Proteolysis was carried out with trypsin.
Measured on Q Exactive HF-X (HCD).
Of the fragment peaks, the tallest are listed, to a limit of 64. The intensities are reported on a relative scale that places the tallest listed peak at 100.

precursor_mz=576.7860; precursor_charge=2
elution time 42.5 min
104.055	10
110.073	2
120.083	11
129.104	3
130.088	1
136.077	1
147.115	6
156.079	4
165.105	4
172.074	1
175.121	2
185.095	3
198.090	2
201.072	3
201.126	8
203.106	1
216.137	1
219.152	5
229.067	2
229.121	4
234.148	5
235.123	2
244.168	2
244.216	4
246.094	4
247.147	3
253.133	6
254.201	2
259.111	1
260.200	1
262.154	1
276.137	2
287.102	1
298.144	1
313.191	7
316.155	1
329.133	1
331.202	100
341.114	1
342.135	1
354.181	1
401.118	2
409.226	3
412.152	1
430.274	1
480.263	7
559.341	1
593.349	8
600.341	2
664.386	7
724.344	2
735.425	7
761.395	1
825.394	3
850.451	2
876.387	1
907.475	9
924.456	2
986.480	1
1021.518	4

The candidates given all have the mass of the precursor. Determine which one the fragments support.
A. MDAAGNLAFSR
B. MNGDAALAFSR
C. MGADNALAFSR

B, namely MNGDAALAFSR. Looking at matched b and y ions, we get 6 for A, 11 for B and 7 for C.

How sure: 99%
Peak labels: y1 at 175.121, y2 at 262.154, y3 at 409.226, y4 at 480.263, y5 at 593.349, y6 at 664.386, y7 at 735.425, y8 at 850.451, y9 at 907.475, y10 at 1021.518, b2 at 246.094, b2-NH3 at 229.067, b4-NH3 at 401.118, internal NGD at 287.102, imm(M) at 104.055, imm(F) at 120.083